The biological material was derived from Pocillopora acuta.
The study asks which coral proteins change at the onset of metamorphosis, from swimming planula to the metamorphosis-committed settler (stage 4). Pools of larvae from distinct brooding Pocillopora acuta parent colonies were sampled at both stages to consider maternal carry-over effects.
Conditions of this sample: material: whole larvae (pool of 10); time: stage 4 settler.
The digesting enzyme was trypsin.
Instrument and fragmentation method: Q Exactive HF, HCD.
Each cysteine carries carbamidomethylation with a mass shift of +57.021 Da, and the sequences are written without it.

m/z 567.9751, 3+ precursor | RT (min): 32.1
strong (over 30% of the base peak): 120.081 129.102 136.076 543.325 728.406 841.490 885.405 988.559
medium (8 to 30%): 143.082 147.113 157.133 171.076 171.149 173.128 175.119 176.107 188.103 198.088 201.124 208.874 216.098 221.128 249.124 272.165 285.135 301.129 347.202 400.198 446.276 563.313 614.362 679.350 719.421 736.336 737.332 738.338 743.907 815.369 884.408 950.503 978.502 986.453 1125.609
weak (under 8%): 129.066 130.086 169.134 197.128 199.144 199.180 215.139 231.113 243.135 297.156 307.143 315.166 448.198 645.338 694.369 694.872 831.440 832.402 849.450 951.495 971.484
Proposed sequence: NTVVYHFLNAPVTAR, probability 99%
Molecular formula: C78H120N22O21
Theoretical neutral mass: 1700.8998 Da
Precursor mass error: +2.1 ppm
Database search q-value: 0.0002
Matched peaks: 175.119: y1, 347.202: y3, 446.276: y4, 543.325: y5, 272.165: y5^2, 614.362: y6, 728.406: y7, 841.490: y8, 988.559: y9, 1125.609: y10, 563.313: y10^2, 743.907: y13^2, 216.098: b2, 315.166: b3, 198.088: b2-H2O, 297.156: b3-H2O, 188.103: a2, 169.134: int(PV-CO), 171.149: int(VV-CO), 173.128: int(TV-CO), 197.128: int(PV), 199.144: int(VV), 201.124: int(TV), 285.135: int(HF), 301.129: int(YH), 400.198: int(VYH), 448.198: int(YHF), 120.081: imm F, 136.076: imm Y